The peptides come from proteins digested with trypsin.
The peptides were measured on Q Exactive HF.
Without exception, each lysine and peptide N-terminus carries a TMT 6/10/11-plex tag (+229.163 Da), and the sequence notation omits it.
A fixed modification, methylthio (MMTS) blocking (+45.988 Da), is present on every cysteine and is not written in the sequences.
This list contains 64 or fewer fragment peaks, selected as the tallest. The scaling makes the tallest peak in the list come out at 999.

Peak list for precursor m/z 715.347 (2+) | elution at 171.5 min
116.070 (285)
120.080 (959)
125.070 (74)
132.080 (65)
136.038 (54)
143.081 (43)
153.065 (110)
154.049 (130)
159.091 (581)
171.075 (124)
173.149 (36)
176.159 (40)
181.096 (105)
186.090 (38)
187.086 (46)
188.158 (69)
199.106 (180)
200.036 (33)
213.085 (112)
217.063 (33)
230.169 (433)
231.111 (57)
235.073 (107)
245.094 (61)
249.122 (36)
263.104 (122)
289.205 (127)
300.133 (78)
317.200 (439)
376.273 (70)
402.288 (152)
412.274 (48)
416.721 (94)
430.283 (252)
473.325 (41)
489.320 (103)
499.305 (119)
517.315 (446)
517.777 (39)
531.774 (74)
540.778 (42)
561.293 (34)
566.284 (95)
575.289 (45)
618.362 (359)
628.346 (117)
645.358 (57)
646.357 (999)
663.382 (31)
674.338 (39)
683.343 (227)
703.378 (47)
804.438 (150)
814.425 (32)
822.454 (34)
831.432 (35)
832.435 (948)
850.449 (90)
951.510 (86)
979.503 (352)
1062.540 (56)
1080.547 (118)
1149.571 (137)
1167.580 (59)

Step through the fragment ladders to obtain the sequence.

Taking the precursor at m/z 715.347 with its charge of 2+, we get a neutral mass of 1428.679 Da.

Start at 1.007 (a proton) and follow the b series from the N-terminus:
b1 317.200: +316.193 = S with the terminal +229.16
b2 430.283: +113.083 = L/I
b3 517.315: +87.032 = S
b4 646.357: +129.042 = E
b5 832.435: +186.078 = W
b6 979.503: +147.068 = F
b7 1080.547: +101.044 = T
b8 1167.580: +87.033 = S
The gap from the last b ion to the whole peptide (MH+, less water) is 244.10, which corresponds to maybe M(+15.99) + P; order not shown

Reading, N- to C-terminus: SLSEWFTS<gap 244.10> (unresolved stretches are given as masses). L stands for leucine or isoleucine, which have the same mass.

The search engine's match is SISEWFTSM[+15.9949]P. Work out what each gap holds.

244.10 = M[+15.9949]P (calculated 244.088)
Calculated mass 1428.680 Da; observed 1428.679 Da.

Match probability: 0.99
Interpreted peaks: 646.357: b4; 120.080: Imm-F; 832.435: b5; 159.091: Imm-W; 517.315: b3; 317.200: b1; 230.169: tag ion; 618.362: a4; 979.503: b6; 116.070: y1; 430.283: b2; 683.343: precursor-64^2; 199.106: y2-64; 402.288: a2; 804.438: a5; 1149.571: b8-18; 289.205: a1; 263.104: y2; 499.305: b3-18; 1080.547: b7; 628.346: b4-18; 235.073: internal SM[+15.9949]; 489.320: a3; 951.510: a6; 245.094: y2-18; 1167.580: b8; 231.111: internal FT-18; 1062.540: b7-18; 412.274: b2-18; 249.122: internal FT; 217.063: internal SM[+15.9949]-18; 814.425: b5-18